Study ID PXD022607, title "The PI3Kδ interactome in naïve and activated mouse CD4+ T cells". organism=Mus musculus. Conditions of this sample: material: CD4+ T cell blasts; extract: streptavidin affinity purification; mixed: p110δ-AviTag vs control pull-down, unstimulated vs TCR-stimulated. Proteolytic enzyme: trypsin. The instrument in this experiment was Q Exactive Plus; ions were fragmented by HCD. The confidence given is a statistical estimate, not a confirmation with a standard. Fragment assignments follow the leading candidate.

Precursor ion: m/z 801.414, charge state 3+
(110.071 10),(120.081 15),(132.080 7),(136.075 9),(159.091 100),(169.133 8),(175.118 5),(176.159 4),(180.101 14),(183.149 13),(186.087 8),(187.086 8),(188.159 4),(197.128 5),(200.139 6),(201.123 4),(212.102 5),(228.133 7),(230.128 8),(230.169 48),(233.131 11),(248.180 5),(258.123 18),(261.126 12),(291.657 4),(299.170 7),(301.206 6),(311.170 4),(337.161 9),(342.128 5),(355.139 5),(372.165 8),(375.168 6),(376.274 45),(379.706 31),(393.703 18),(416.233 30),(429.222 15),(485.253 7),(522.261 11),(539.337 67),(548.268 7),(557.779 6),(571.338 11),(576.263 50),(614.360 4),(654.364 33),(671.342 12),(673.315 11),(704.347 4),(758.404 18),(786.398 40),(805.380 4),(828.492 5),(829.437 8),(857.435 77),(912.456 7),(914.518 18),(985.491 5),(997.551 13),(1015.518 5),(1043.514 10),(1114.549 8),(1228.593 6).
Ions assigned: 376.274 is y(1) +K[+229.1629] | 539.337 is y(2) +Y | 654.364 is y(3) +D | 914.518 is y(5) +LF | 301.206 is b(1) +[+229.1629]-A | 416.233 is b(2) +D | 576.263 is b(3) +C[+57.0215] | 673.315 is b(4) +P | 786.398 is b(5) +I | 857.435 is b(6) +A | 1043.514 is b(7) +W | 1114.549 is b(8) +A | 1228.593 is b(9) +N | 997.551 is y(6)-CH4SO | 985.491 is y(14)-NH3^2+ | 548.268 is a(3) | 758.404 is a(5) | 829.437 is a(6) | 1015.518 is a(7) | 186.087 is int(AN) | 200.139 is int(NL-CO) | 228.133 is int(NL) | 230.128 is int(AW-CO) | 233.131 is int(LM[+15.9949]-CO) | 258.123 is int(AW) | 261.126 is int(LM[+15.9949]) | 299.170 is int(ANL) | 372.165 is int(WAN) | 375.168 is int(NLM[+15.9949]) | 120.081 is F immonium | 136.075 is Y immonium | 159.091 is W immonium | 230.169 is tag ion
Peptide call: [+229.1629]-ADC[+57.0215]PIAWANLM[+15.9949]LFDYK[+229.1629] (0.99)
Molecular formula: C105[13C]8H170N22[15N]2O29S2
Intensity explained: 74%
Cleavages seen: 13 of 15
Stretches of unproven order: L10-M11, L12-F13